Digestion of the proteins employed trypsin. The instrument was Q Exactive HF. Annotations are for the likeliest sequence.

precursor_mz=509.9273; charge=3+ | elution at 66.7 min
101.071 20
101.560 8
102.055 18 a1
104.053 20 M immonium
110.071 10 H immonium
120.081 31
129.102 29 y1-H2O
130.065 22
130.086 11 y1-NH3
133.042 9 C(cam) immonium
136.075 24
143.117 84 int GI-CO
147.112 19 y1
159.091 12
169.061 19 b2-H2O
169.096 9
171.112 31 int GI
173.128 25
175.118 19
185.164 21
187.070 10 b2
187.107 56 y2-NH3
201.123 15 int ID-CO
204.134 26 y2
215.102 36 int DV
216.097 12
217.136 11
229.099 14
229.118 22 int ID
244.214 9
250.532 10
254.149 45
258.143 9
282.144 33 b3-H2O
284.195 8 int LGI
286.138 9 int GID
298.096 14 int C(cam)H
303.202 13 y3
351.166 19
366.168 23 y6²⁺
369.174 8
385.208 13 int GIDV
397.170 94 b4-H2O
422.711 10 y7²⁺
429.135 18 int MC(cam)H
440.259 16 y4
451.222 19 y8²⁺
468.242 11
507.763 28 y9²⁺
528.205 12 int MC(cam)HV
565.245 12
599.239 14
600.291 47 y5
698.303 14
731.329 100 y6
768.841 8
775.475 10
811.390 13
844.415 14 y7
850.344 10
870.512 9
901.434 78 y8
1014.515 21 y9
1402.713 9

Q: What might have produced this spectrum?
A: EGIDVLGIMC(cam)HVGK - 0.99

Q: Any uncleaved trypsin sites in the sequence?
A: There are none.

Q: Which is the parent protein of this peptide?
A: Dehydrogenase/reductase SDR family member 4-like (LOC116300110, A0A6P8I9N7, Actinia tenebrosa), residues 78 to 91.

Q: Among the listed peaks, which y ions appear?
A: y1, y2, y3, y4, y5, y6, y7, y8 and y9.

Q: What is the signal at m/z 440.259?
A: mz=440.259; ion=y4; description=the last 4 residues (HVGK), charge 1+